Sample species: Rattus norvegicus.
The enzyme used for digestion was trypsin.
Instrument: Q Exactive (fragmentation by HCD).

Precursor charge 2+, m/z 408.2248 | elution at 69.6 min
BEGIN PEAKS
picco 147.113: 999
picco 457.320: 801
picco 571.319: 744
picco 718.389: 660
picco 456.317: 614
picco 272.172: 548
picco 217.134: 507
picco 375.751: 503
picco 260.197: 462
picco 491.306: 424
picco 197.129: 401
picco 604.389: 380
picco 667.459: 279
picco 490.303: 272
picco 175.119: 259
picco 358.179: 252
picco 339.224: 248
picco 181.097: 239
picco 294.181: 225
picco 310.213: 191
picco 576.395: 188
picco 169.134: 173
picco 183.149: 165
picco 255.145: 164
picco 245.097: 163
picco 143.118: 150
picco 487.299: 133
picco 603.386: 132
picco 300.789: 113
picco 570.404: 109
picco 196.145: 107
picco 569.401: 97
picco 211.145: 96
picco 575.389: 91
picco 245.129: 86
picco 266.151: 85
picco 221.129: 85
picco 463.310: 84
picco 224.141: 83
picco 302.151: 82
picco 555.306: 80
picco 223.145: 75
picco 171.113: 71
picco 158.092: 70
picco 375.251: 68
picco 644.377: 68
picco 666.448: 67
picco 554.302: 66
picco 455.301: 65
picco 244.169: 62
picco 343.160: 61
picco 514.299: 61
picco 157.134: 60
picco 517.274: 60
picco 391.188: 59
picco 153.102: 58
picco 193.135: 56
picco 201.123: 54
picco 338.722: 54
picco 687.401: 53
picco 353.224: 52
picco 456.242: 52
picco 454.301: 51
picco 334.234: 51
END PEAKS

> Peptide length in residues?
A total of 7 residues.

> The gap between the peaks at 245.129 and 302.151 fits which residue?
Delta = 57.022; match: glycine (G) (residue mass 57.021).

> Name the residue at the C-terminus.
R, arginine.

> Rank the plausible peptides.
{"PFGLEPR": "95%"}

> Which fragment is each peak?
y1+	175.119
y2+	272.172
y4+	514.299
y5+	571.319
y6+	718.389
b2+	245.129
b3+	302.151
y1-NH3+	158.092
y2-NH3+	255.145
a2+	217.134

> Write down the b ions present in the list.
b2 and b3.

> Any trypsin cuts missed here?
No site was missed.

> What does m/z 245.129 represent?
Ion: b2+. m/z: 245.129. Corresponds to the first 2 residues (PF), charge 1+.